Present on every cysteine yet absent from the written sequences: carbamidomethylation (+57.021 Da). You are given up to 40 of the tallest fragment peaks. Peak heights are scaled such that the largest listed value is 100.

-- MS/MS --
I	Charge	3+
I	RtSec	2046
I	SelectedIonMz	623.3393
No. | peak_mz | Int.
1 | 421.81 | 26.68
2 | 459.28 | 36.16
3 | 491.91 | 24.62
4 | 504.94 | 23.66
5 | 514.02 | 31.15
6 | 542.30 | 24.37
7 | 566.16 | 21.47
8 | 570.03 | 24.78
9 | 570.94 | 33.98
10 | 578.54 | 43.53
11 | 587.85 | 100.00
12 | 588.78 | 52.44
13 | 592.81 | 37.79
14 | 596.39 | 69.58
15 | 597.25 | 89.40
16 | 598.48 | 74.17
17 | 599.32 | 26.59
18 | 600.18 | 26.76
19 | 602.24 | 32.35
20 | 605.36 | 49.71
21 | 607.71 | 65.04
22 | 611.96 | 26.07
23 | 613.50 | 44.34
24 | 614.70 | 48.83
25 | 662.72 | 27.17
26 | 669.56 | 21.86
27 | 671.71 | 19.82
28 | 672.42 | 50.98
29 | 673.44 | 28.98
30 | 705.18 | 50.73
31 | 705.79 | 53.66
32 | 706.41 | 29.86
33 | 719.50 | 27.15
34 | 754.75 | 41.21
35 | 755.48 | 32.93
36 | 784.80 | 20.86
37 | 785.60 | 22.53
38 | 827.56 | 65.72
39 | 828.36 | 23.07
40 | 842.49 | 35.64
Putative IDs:
- DVAWQIQNAGINVVNVK (prob. 99%)
Explained intensity: 32% | From protein: DNA-directed RNA polymerase subunit beta (rpoB, A0AAC9W5P9) | Measured neutral mass: 1866.996 Da
What each peak is: 421.81 y8++, 459.28 y4, 504.94 b9-H2O++, 514.02 b9++, 542.30 b10++, 578.54 y11++, 600.18 b5, 672.42 y6, 673.44 y6 iso1, 705.79 b13++, 754.75 b14++, 785.60 y7, 827.56 y15++, 842.49 y8

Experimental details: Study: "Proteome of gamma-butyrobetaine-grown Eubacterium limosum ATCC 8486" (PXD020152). The sample originates from Eubacterium limosum. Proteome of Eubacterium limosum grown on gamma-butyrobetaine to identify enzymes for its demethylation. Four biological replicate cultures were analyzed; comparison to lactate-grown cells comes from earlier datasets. Experimental condition: strain: ATCC 8486; genome: CP019962.1; material: cells; treatment: gamma-butyrobetaine as growth substrate; dose: 50 mM; medium: defined anaerobic low salt medium. Proteolysis was carried out with trypsin. The peptides were measured on Orbitrap Fusion. Fragment tolerance: 0.5 m/z.